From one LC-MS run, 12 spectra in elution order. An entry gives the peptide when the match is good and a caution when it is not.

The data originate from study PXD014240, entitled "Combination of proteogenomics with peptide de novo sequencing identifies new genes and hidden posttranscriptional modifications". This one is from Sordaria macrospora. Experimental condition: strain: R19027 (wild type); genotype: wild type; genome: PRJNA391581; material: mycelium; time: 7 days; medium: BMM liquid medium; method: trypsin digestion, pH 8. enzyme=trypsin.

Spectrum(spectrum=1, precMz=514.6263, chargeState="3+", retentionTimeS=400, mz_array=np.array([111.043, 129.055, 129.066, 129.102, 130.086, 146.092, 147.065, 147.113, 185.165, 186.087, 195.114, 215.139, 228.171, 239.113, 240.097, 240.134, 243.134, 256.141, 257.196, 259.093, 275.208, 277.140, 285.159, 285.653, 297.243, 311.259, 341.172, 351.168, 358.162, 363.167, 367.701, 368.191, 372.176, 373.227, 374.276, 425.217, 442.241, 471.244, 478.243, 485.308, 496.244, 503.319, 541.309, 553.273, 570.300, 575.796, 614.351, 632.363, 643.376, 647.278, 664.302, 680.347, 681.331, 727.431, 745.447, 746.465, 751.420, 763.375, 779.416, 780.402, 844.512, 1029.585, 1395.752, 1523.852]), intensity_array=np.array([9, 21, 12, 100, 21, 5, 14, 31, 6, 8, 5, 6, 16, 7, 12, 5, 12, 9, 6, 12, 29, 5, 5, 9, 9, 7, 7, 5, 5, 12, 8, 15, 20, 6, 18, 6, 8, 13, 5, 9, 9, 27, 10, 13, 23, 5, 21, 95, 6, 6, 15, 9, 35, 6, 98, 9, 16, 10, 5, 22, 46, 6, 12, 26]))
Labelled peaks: 129.102 [y1-H2O], 130.086 [y1-NH3], 147.113 [y1], 186.087 [int QG], 215.139 [int LE-CO], 228.171 [int VK], 239.113 [b2-H2O], 240.097 [b2-NH3], 243.134 [int LE], 257.196 [y2-H2O], 259.093 [int EE], 275.208 [y2], 277.140 [b5-NH3^2], 285.653 [b5^2], 341.172 [b6-NH3^2], 358.162 [int EEV], 368.191 [b3-NH3], 372.176 [int LEE], 373.227 [y6^2], 374.276 [y3], 442.241 [int QKQG], 471.244 [int VLEE], 485.308 [y4-H2O], 503.319 [y4], 553.273 [b5-NH3], 570.300 [b5], 575.796 [b10-H2O^2], 614.351 [y5-H2O], 632.363 [y5], 643.376 [y11^2], 680.347 [b6-H2O], 681.331 [b6-NH3], 727.431 [y6-H2O], 745.447 [y6], 779.416 [b7-H2O], 780.402 [b7-NH3], 844.512 [y7], 1029.585 [y9], 1395.752 [b12]
Suggested sequence: QQKQGQVLEEVKK, probability 99%
Mods: none; Backbone bonds with an ion: 10 of 12; Stretches of unproven order: K3-Q4

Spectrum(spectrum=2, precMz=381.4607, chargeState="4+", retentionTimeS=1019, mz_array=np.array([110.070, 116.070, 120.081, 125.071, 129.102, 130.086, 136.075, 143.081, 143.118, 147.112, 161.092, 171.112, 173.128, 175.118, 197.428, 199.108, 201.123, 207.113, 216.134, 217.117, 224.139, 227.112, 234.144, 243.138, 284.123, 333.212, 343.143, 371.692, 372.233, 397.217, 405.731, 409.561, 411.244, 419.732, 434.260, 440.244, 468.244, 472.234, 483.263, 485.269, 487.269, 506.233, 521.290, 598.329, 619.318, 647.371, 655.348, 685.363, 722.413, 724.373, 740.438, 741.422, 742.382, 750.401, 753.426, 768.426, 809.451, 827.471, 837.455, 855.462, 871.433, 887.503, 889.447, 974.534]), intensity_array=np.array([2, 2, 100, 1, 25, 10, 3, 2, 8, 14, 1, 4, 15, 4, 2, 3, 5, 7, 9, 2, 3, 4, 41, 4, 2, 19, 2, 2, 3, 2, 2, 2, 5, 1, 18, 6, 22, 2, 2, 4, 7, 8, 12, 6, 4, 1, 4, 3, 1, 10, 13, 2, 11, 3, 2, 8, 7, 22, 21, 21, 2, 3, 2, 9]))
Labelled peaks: 120.081 [F immonium], 129.102 [y1-H2O], 130.086 [y1-NH3], 143.118 [int GL-CO], 147.112 [y1], 171.112 [int GL], 173.128 [int LS-CO], 201.123 [int LS], 216.134 [y2-H2O], 217.117 [y2-NH3], 227.112 [b2-NH3], 234.144 [y2], 284.123 [int PEG], 333.212 [y3], 372.233 [b3], 434.260 [y4], 521.290 [y5], 598.329 [b5], 655.348 [b6], 740.438 [a7], 768.426 [b7], 827.471 [a8], 837.455 [b8-H2O], 855.462 [b8]
Suggested sequence: SRKPEGLSFSTVSK, probability 99%
Mods: none; Backbone bonds with an ion: 10 of 13; Stretches of unproven order: S1-K3, P4-E5

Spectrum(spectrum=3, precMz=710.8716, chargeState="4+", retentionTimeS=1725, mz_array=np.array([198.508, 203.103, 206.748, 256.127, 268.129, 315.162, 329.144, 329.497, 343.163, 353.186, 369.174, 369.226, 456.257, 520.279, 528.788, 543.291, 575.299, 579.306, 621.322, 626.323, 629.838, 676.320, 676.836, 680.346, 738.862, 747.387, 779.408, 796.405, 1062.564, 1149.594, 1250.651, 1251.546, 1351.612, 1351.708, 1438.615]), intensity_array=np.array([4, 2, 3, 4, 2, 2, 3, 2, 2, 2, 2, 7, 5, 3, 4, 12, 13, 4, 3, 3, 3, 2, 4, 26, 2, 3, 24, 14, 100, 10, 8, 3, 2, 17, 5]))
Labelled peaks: 203.103 [int TT], 369.174 [int SSPP], 369.226 [y3], 456.257 [y4], 528.788 [b11-H2O^2], 543.291 [y5], 575.299 [y11^2], 579.306 [b12-H2O^2], 629.838 [b13-H2O^2], 680.346 [y6], 738.862 [y15-NH3^2], 747.387 [y15^2], 779.408 [y7], 1062.564 [y10], 1149.594 [y11], 1250.651 [y12], 1351.708 [y13]
Suggested sequence: VGNKLTASTTTTTAAATTSPSVVHSSPPR, probability 90%
Mods: none; Backbone bonds with an ion: 10 of 28; Stretches of unproven order: V1-A14, P20-V22, P27-R29

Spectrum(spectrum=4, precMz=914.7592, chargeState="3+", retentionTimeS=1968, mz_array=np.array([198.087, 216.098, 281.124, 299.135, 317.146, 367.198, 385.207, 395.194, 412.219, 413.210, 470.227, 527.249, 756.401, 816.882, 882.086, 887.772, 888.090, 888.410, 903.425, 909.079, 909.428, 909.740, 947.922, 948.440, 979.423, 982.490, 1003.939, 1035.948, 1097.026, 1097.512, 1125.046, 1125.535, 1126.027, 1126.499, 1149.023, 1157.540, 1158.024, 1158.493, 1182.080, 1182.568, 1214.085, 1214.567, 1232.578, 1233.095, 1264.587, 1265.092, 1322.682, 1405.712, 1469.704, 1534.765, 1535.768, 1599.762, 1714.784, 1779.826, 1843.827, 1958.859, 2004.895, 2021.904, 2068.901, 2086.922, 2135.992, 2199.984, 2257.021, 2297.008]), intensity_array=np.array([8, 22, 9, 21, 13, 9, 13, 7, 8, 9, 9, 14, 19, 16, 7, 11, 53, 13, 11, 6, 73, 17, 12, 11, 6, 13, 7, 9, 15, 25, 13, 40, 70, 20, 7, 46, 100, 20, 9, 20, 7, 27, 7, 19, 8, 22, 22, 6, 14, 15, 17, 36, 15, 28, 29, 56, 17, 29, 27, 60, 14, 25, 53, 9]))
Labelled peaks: 198.087 [b2-H2O], 216.098 [b2], 299.135 [b3-H2O], 317.146 [b3], 412.219 [b4-H2O], 413.210 [b4-NH3], 470.227 [b5-NH3], 527.249 [b6-NH3], 756.401 [y7], 909.079 [precursor-NH3^3], 979.423 [y17^2], 982.490 [y9], 1126.499 [b11-H2O], 1322.682 [y12], 1405.712 [y13-CH4SO], 1469.704 [y13], 1534.765 [y14-CH4SO], 1535.768 [y14-CH4SO iso1], 2021.904 [y18-CH4SO], 2068.901 [y18-NH3]
Suggested sequence: QSTIGGLQDEDEM(ox)PSRPESPAPTQR, probability 90%
Mods: oxidation on M13; Backbone bonds with an ion: 7 of 24; Stretches of unproven order: Q1-S2, I4-Q8, D9-E12, P14-R16, P17-E18, S19-R25

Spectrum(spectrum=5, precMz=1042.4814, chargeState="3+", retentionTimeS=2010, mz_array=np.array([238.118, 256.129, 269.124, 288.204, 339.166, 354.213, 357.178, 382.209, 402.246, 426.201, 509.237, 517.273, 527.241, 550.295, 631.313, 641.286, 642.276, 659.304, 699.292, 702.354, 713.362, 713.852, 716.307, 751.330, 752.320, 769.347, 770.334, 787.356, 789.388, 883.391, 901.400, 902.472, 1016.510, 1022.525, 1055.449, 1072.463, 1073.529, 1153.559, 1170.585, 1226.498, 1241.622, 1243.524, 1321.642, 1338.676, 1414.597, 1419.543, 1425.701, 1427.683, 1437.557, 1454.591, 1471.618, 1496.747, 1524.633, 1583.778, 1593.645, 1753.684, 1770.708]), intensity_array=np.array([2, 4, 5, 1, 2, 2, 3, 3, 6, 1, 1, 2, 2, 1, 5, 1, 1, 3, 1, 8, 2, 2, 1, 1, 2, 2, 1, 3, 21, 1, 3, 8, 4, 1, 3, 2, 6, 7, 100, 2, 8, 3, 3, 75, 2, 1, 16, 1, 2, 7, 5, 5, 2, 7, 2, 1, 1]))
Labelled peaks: 238.118 [b3-H2O], 256.129 [b3], 269.124 [int PGN], 288.204 [y2], 339.166 [b4-H2O], 357.178 [b4], 382.209 [int PGNL], 402.246 [y3], 426.201 [b5-H2O], 517.273 [y4], 527.241 [b6-H2O], 550.295 [int PAPGNL], 631.313 [y5], 641.286 [b7-H2O], 642.276 [b7-NH3], 659.304 [b7], 699.292 [b8-NH3], 702.354 [y6], 713.362 [y14^2], 769.347 [b9-H2O], 770.334 [b9-NH3], 787.356 [b9], 789.388 [y7], 883.391 [b10-H2O], 901.400 [b10], 902.472 [y8], 1016.510 [y9], 1055.449 [b12-NH3], 1072.463 [b12], 1073.529 [y10], 1153.559 [y11-NH3], 1170.585 [y11], 1226.498 [b14-NH3], 1241.622 [y12], 1243.524 [b14], 1321.642 [y13-NH3], 1338.676 [y13], 1414.597 [b16], 1425.701 [y14], 1454.591 [b17-NH3], 1471.618 [b17], 1496.747 [y15], 1524.633 [b18-H2O], 1583.778 [y16], 1770.708 [b21-NH3]
Suggested sequence: PSATSTNGANGNGNGNGASASPAPGNLSANDNIR, probability 99%
Mods: none; Backbone bonds with an ion: 24 of 33; Stretches of unproven order: P1-A3, S5-N7, G8-A9, G11-N12, G13-N14, G15-N16, I33-R34

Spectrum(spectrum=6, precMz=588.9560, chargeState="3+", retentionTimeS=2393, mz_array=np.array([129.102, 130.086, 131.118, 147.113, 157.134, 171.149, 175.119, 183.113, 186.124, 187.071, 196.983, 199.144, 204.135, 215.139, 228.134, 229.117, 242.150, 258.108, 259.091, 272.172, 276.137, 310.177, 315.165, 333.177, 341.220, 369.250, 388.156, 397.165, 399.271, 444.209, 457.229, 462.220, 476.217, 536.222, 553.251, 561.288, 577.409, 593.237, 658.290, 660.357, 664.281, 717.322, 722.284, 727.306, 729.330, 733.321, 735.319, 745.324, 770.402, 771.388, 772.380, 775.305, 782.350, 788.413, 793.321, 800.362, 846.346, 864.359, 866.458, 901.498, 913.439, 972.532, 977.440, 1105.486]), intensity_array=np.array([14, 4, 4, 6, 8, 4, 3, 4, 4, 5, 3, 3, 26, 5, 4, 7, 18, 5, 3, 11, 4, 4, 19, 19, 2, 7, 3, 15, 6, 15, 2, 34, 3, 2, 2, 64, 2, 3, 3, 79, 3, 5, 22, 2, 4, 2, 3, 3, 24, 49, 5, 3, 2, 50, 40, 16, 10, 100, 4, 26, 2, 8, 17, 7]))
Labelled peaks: 129.102 [y1-H2O], 130.086 [y1-NH3], 147.113 [y1], 171.149 [int VV-CO], 186.124 [y2-H2O], 187.071 [int GE], 199.144 [int VV], 204.135 [y2], 228.134 [int QV], 229.117 [int VE], 242.150 [int LQ], 258.108 [int GEA], 259.091 [int EE], 276.137 [b2], 315.165 [y3-H2O], 333.177 [y3], 341.220 [int LQV], 388.156 [b3-NH3], 397.165 [b7^2], 444.209 [y4-H2O], 457.229 [int VVEE], 462.220 [y4], 536.222 [b4], 553.251 [b10^2], 561.288 [y5], 593.237 [b5], 658.290 [b6-CH4SO], 660.357 [y6], 722.284 [b6], 770.402 [y7-H2O], 771.388 [y7-NH3], 775.305 [b7-H2O], 788.413 [y7], 793.321 [b7], 800.362 [b8-CH4SO], 846.346 [b8-H2O], 864.359 [b8], 901.498 [y8], 913.439 [b9-CH4SO], 972.532 [y9], 977.440 [b9]
Suggested sequence: M(ox)KEMGEAALQVVEEGK, probability 90%; MKEM(ox)GEAALQVVEEGK, probability 5%
Same sequence; the site is what is uncertain.
Mods: oxidation on M1; Backbone bonds with an ion: 13 of 15; Stretches of unproven order: M1-K2, E3-M4

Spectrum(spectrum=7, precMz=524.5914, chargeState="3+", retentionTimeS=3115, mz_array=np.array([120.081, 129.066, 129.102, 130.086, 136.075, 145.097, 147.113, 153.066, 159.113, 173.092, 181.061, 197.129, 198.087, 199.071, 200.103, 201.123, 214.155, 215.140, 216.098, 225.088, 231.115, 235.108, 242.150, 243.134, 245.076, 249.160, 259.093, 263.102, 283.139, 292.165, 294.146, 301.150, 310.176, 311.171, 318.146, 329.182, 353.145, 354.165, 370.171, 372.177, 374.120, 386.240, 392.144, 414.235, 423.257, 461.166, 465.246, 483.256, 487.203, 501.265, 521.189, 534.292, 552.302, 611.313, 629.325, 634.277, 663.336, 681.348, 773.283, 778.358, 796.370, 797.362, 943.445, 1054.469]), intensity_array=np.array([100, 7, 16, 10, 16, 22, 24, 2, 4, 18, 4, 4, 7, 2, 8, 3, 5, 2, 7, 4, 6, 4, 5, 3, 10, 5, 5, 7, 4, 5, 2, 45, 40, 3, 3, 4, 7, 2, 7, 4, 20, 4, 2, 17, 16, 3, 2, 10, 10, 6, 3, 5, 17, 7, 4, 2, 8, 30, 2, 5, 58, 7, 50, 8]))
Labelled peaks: 120.081 [F immonium], 129.102 [y1-H2O], 130.086 [y1-NH3], 136.075 [Y immonium], 145.097 [a2], 147.113 [y1], 173.092 [b2], 198.087 [int SQ-H2O], 200.103 [int AQ], 201.123 [int LS], 214.155 [int QL-CO], 215.140 [int EL-CO], 216.098 [int SQ], 235.108 [int FD-CO], 242.150 [int QL], 243.134 [int EL], 245.076 [int DE], 259.093 [int EE], 263.102 [int FD], 283.139 [b3-H2O], 292.165 [y2-H2O], 301.150 [b3], 310.176 [y2], 311.171 [int QLS-H2O], 329.182 [int QLS], 354.165 [int EEL-H2O], 372.177 [int EEL], 374.120 [int DEE], 386.240 [a4], 392.144 [int FDE], 414.235 [b4], 423.257 [y3], 483.256 [b5-H2O], 487.203 [int DEEL], 501.265 [b5], 521.189 [int FDEE], 534.292 [y4-H2O], 552.302 [y4], 611.313 [b6-H2O], 629.325 [b6], 663.336 [y5-H2O], 681.348 [y5], 778.358 [y6-H2O], 796.370 [y6], 943.445 [y7], 1054.469 [y8-NH3]
Suggested sequence: TAQLSQFDEELYK, probability 99%
Mods: none; Backbone bonds with an ion: 11 of 12; Stretches of unproven order: T1-A2

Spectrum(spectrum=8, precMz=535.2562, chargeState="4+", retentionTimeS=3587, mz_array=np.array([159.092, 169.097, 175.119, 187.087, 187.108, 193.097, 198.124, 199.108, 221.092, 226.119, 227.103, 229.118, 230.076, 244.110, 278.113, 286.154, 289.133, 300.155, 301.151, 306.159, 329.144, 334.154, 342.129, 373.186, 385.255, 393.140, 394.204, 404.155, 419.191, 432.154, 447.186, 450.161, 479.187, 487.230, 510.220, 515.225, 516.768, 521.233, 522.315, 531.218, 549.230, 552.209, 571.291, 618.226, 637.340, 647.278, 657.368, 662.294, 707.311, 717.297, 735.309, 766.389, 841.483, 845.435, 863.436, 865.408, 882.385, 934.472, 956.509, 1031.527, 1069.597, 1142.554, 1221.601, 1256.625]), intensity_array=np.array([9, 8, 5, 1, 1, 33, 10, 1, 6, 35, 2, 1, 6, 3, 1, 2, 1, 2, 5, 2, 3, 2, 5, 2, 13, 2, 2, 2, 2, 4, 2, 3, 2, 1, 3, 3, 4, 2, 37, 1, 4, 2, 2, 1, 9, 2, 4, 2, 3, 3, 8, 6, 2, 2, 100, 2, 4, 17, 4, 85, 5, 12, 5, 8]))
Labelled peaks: 159.092 [W immonium], 169.097 [int PA], 175.119 [y1], 193.097 [a2], 198.124 [int PQ-CO], 199.108 [int PE-CO], 221.092 [b2], 226.119 [int PQ], 227.103 [int PE], 230.076 [int GGD], 278.113 [b3], 286.154 [int VW], 306.159 [int WF-CO], 329.144 [int GGDV], 334.154 [int WF], 342.129 [int PED], 373.186 [int FPQ], 385.255 [y3], 393.140 [int YGGD], 432.154 [b5-H2O], 450.161 [b5], 479.187 [int PEDH], 510.220 [int PAPED], 521.233 [a6], 522.315 [y4], 531.218 [b6-H2O], 549.230 [b6], 571.291 [y10-H2O^2], 637.340 [y5], 647.278 [int PAPEDH], 707.311 [a7], 717.297 [b7-H2O], 735.309 [b7], 766.389 [y6], 863.436 [y7], 882.385 [b8], 934.472 [y8], 1031.527 [y9], 1142.554 [y10-NH3]
Suggested sequence: GYGGDVWFPQPAPEDHPLR, probability 99%
Mods: none; Backbone bonds with an ion: 14 of 18; Stretches of unproven order: G1-Y2, G4-D5, P9-Q10, P17-L18

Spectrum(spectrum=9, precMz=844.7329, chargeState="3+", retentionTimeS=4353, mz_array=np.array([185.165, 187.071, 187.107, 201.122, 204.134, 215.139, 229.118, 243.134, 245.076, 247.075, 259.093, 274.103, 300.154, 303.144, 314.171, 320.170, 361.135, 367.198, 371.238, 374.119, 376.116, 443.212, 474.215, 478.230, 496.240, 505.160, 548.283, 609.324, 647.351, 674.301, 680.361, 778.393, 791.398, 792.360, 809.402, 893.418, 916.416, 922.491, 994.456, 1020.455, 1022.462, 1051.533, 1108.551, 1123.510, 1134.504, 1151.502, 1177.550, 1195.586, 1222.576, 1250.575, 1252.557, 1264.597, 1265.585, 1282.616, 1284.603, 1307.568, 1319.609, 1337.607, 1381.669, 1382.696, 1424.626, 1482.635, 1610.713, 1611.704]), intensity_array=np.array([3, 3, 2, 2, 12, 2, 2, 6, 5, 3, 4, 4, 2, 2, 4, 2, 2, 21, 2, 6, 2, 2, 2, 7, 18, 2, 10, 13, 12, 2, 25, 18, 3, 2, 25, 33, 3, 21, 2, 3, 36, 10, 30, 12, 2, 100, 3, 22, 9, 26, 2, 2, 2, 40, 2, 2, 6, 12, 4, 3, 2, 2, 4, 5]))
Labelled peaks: 187.071 [int GE], 187.107 [y2-NH3], 201.122 [int LD-CO], 204.134 [y2], 215.139 [int EL-CO], 229.118 [int LD], 243.134 [int EL], 245.076 [int DE], 247.075 [int MD], 259.093 [int EE], 274.103 [int SGE], 300.154 [int GEL], 303.144 [b2-NH3], 314.171 [int LEA], 320.170 [b2], 361.135 [int SSGE], 367.198 [y3], 374.119 [int DEE], 376.116 [int MDE], 443.212 [int ELEA], 478.230 [y4-H2O], 496.240 [y4], 505.160 [int MDEE], 548.283 [b4], 609.324 [y5], 647.351 [b5], 680.361 [y6], 778.393 [b6], 791.398 [y7-H2O], 809.402 [y7], 893.418 [b7], 922.491 [y8], 1022.462 [b8], 1051.533 [y9], 1108.551 [y10], 1123.510 [a9], 1151.502 [b9], 1195.586 [y11], 1222.576 [a10], 1250.575 [b10], 1264.597 [y12-H2O], 1265.585 [y12-NH3], 1282.616 [y12], 1337.607 [b11], 1424.626 [b12], 1610.713 [b14], 1611.704 [b14 iso1]
Suggested sequence: YRLDVMDEEVSSGELEALEYGK, probability 99%
Mods: none; Backbone bonds with an ion: 18 of 21; Stretches of unproven order: Y1-R2, L3-D4, G21-K22

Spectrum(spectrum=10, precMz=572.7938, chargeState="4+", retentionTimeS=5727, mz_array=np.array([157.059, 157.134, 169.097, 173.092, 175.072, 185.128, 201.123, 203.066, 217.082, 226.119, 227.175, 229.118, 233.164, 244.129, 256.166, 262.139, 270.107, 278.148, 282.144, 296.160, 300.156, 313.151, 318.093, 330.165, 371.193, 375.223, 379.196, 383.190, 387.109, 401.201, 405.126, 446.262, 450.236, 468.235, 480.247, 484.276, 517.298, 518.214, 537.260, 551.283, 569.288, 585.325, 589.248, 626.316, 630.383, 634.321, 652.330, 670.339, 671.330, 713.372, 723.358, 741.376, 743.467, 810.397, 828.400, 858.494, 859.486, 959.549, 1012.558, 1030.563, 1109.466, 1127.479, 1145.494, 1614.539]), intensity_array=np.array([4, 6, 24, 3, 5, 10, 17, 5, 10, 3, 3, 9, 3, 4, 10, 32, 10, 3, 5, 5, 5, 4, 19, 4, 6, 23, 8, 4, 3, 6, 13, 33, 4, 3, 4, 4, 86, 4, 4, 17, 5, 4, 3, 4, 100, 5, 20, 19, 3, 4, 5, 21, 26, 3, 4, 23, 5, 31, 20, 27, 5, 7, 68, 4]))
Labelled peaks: 157.059 [int SS-H2O], 157.134 [int LA-CO], 169.097 [b2], 173.092 [int TA], 175.072 [int SS], 185.128 [int LA], 201.123 [int DL-CO], 203.066 [int SD], 217.082 [int TD], 227.175 [int IL], 229.118 [int DL], 244.129 [y2-H2O], 256.166 [int LAA], 262.139 [y2], 278.148 [int PPT-H2O], 282.144 [int PTT-H2O], 296.160 [int PPT], 300.156 [int PTT], 318.093 [int SDD], 330.165 [int TDI], 371.193 [int AALD], 375.223 [y3], 401.201 [int PTTT], 405.126 [int SSDD], 446.262 [y4], 450.236 [b5-H2O], 517.298 [y5], 551.283 [b6-H2O], 569.288 [b6], 630.383 [y6], 652.330 [b7-H2O], 670.339 [b7], 723.358 [b8-H2O], 741.376 [b8], 743.467 [y7], 810.397 [b9-H2O], 828.400 [b9], 858.494 [y8], 959.549 [y9], 1012.558 [y10-H2O], 1030.563 [y10], 1127.479 [b12-H2O], 1145.494 [b12]
Suggested sequence: APPTTTTASSDDLATDILAALDK, probability 99%
Mods: none; Backbone bonds with an ion: 15 of 22; Stretches of unproven order: A1-P2, P3-T6, S10-D12, D22-K23

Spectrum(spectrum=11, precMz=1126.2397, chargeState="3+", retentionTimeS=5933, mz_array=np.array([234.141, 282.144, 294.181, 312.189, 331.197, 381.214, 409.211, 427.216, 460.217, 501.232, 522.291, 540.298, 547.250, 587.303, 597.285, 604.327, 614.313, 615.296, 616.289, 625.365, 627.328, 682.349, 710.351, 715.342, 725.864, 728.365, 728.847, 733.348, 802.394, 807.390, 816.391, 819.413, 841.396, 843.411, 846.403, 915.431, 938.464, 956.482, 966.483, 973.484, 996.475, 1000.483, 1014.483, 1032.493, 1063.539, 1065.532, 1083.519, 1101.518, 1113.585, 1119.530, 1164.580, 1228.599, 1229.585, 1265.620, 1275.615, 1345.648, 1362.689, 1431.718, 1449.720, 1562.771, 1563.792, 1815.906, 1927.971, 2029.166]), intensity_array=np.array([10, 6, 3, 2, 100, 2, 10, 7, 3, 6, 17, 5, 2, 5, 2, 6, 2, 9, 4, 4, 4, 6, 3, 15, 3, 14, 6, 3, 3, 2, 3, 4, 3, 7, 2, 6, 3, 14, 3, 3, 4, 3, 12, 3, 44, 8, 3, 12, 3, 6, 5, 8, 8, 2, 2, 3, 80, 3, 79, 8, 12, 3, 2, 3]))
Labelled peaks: 234.141 [y2], 294.181 [int LPT-H2O], 312.189 [int LPT], 331.197 [y3], 409.211 [b4-H2O], 427.216 [b4], 460.217 [int PFSQ], 522.291 [b5-H2O], 540.298 [b5], 547.250 [int PFSQS], 587.303 [y6-NH3], 604.327 [y6], 615.296 [int PTLSTD], 627.328 [b6], 728.365 [b7], 802.394 [y8-NH3], 819.413 [y8], 843.411 [b8], 938.464 [b9-H2O], 956.482 [b9], 966.483 [y9], 1063.539 [y10], 1164.580 [y11], 1228.599 [b13], 1265.620 [y12], 1345.648 [y13-NH3], 1362.689 [y13], 1431.718 [y14-H2O], 1449.720 [y14], 1562.771 [y15], 1815.906 [y18-H2O], 1927.971 [b20]
Suggested sequence: DLPTLSTDIGSGAIDSSALISPTTPFSQSSVPSK, probability 90%
Mods: none; Backbone bonds with an ion: 18 of 33; Stretches of unproven order: D1-T4, G10-A13, I14-L19, S27-Q28, S29-V31, S33-K34

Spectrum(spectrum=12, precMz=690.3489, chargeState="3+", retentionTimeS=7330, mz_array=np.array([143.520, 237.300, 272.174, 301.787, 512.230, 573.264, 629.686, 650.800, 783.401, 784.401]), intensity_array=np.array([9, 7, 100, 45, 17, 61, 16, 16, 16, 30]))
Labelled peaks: 272.174 [y2], 573.264 [b5], 783.401 [y7]
Suggested sequence: (pyro)-QISNFVIDMIAAPPTTDPR, probability 60%